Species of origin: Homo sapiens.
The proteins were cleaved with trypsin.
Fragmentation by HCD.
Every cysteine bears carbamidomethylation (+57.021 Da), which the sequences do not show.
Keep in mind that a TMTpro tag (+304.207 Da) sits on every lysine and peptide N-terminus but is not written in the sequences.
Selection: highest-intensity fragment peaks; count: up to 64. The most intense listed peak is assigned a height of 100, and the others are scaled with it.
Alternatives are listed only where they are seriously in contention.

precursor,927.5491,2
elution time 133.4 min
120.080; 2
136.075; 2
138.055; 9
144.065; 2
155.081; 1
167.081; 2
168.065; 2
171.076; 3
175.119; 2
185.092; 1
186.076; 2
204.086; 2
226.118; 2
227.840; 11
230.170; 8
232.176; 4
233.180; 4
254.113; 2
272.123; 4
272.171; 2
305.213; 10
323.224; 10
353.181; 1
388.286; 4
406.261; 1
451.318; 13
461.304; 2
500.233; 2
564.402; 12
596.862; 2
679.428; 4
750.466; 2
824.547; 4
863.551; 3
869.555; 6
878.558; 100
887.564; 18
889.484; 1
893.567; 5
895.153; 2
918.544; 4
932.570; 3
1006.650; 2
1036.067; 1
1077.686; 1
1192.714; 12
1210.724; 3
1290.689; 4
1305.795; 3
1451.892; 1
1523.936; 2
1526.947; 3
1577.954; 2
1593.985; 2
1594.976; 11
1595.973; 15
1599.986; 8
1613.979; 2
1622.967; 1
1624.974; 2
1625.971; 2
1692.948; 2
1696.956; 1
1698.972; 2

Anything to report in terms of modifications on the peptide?
Yes. Modification list: phosphorylation on S3.

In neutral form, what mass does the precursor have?
Neutral mass: 1853.084 Da; formula: (m/z − 1.00728) × 2.

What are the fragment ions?
878.558: precursor-H3PO4++ | 451.318: y1 | 564.402: y2 | 1192.714: b6-H3PO4 | 305.213: cleaved tag | 893.567: b3-H3PO4 | 1290.689: b6 | 918.544: precursor-H2O++ | 824.547: b2 | 679.428: y3 | 932.570: y6-H3PO4 | 1305.795: b7-H3PO4 | 863.551: y5 | 750.466: y4 | 1006.650: b4-H3PO4 | 596.862: b6-H3PO4++ | 1077.686: b5-H3PO4

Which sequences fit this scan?
SKS(ph)LADIK
Est. probability: 98%

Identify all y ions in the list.
y1, y2, y3, y4 and y5.

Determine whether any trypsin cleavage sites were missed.
1 altogether: after K2.

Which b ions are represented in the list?
b2 and b6.